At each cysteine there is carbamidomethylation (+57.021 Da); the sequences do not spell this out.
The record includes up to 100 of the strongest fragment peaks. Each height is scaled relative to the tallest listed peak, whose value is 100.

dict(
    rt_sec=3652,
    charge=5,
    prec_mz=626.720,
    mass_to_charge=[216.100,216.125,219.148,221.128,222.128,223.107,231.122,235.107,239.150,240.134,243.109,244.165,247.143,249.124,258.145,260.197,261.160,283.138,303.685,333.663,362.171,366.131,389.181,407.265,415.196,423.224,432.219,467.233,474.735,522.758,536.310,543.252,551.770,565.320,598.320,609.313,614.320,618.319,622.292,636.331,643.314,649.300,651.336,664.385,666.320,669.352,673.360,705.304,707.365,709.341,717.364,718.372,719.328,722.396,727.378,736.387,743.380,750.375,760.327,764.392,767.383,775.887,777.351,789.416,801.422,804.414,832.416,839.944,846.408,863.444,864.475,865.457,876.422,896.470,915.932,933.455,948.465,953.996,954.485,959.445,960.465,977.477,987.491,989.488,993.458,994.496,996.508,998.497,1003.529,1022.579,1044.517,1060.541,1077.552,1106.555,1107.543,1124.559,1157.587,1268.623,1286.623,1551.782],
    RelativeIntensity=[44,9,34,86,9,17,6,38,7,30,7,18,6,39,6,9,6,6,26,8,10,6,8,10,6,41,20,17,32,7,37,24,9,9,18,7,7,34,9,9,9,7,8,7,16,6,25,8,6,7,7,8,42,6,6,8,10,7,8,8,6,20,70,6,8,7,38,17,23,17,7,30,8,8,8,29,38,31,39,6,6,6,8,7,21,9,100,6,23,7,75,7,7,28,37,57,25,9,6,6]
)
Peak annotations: 423.224 [y3 +FEK] | 536.310 [y4 +I] | 673.360 [y5 +H] | 801.422 [y6 +Q] | 987.491 [y8 +GE] | 1044.517 [y9 +G] | 522.758 [y9++] | 1157.587 [y10 +I] | 707.365 [y12++ +QQ] | 775.887 [y13++ +H] | 839.944 [y14++ +K] | 896.470 [y15++ +I] | 953.996 [y16++ +D] | 636.331 [y16+++] | 1003.529 [y17++ +V] | 669.352 [y17+++] | 718.372 [y18+++ +F] | 609.313 [y26^5] | 235.107 [b2 +SF] | 649.300 [b6] | 777.351 [b7 +Q] | 389.181 [b7++] | 876.422 [b8 +V] | 977.477 [b9 +T] | 1124.559 [b10 +F] | 258.145 [y2-H2O] | 1268.623 [y11-NH3] | 767.383 [y13-NH3++] | 760.327 [b7-NH3] | 959.445 [b9-H2O] | 717.364 [b13-H2O++] | 362.171 [internal FVD] | 415.196 [internal GDKN]
Potential peptides: {"SFGDKNQVTFVDIKHQQIGGEQHIFEK": "99%"}
Formula: C140H213N39O43 | Theoretical neutral mass: 3128.5679 Da | Intensity explained: 34% | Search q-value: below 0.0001 | Protein: DUF3137 domain-containing protein (IGS65_007945, A0AAX1K1G5) | Stretches of unproven order: G3-N6, G20-E21, F25-K27

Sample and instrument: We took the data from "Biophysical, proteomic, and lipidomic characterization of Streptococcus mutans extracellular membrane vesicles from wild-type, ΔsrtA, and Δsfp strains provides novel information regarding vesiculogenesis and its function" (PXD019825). The sample originates from Streptococcus mutans serotype C. The sample: material: cytoplasmic membrane; medium: Terleckyj defined medium; genotype: wild type. The sample was digested using trypsin. Instrument used: Q Exactive HF.